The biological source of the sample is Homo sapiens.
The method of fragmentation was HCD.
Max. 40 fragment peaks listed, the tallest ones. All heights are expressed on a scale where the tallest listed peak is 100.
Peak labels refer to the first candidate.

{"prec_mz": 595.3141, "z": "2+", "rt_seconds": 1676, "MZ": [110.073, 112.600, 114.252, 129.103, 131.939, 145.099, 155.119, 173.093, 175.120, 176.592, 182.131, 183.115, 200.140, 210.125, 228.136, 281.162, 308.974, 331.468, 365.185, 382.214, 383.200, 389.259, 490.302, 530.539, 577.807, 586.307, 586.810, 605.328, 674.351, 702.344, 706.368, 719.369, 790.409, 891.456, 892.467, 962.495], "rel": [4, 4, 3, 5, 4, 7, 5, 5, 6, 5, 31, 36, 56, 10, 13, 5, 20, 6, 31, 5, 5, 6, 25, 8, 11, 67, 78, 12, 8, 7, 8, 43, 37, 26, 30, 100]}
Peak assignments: 962.495 (y9), 586.810 (p-H2O 2+ isotope), 586.307 (p-H2O 2+), 200.140 (a2), 719.369 (y6), 790.409 (y7), 891.456 (y8), 490.302 (y4), 228.136 (b2), 605.328 (y5), 210.125 (b2-H2O), 702.344 (y6-NH3), 145.099 (AT-CO internal), 175.120 (y1), 383.200 (b4-NH3), 281.162 (b3-H2O), 173.093 (AT internal), 382.214 (b4-H2O)
Peptide: QVATANDTTLR (99%)
Calculated mass: 1188.6099 Da | Matched intensity: 69% | Cleavages seen: 7 of 10 | Source protein: EARP and GARP complex-interacting protein 1 (EIPR1, Q53HC9) | Neutral mass: 1188.614 Da | Order not shown by the fragments: Q1-V2, T8-L10